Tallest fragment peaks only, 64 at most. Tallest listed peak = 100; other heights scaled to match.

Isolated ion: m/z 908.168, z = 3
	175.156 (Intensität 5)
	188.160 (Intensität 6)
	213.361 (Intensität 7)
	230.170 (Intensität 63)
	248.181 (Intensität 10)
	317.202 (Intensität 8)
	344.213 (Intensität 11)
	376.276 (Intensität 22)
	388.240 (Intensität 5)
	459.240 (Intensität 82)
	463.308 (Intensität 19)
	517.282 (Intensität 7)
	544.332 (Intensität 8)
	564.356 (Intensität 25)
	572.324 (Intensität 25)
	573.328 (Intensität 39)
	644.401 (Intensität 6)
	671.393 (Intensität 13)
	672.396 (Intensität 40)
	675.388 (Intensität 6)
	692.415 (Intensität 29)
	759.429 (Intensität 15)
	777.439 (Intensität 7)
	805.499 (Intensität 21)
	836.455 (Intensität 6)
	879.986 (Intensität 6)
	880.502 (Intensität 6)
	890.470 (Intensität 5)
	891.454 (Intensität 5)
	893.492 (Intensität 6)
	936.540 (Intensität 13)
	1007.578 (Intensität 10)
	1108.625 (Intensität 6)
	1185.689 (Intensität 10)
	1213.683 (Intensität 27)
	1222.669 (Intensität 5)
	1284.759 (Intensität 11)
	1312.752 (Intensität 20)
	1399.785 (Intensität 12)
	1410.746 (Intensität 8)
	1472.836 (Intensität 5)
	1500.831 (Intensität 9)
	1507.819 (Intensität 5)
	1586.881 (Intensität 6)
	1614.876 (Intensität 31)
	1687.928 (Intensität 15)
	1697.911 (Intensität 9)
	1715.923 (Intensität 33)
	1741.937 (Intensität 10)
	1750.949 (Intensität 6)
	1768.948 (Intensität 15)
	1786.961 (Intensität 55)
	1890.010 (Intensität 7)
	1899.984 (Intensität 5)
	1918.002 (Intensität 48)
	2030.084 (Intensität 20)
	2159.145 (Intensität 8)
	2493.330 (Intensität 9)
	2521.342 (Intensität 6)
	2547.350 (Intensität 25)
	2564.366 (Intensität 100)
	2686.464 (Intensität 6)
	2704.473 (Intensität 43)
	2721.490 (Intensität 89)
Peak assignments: y1 +K[TMT6plex] = 376.276; y2 +S = 463.308; y3 +T = 564.356; y4 +Q = 692.415; y5 +I = 805.499; y6 +M = 936.540; y7 +A = 1007.578; y8 +T = 1108.625; y9 +N = 1222.669; y11 +ST = 1410.746; b1 +[TMT6plex]-S = 317.202; b2 +A = 388.240; b3 +E = 517.282; b7 = 1213.683; b8 +V = 1312.752; b9 +S = 1399.785; b10 +T = 1500.831; b11 +N = 1614.876; b12 +T = 1715.923; b13 +A = 1786.961; b14 +M = 1918.002; b16 +IQ = 2159.145; y4-NH3 = 675.388; b12-H2O = 1697.911; b13-H2O = 1768.948; b14-H2O = 1899.984; a7 = 1185.689; a8 = 1284.759; a10 = 1472.836; a11 = 1586.881; a12 = 1687.928; a14 = 1890.010; intact tag = 230.170
Match: [TMT6plex]-SAELN[Ammonia-loss]K[TMT6plex]EVSTNTAMIQTSK[TMT6plex], 0.70

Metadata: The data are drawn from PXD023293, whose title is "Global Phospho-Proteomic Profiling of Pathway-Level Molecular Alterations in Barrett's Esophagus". The specimen is from Homo sapiens. Experimental condition: material: esophageal biopsy; multiplexed: Barrett's esophagus, paired adjacent normal and non-Barrett's control biopsies. For digestion, trypsin was used. These spectra were measured on Q Exactive HF-X. Multiply charged fragments may be listed at their singly charged m/z, since the data were charge-deconvoluted.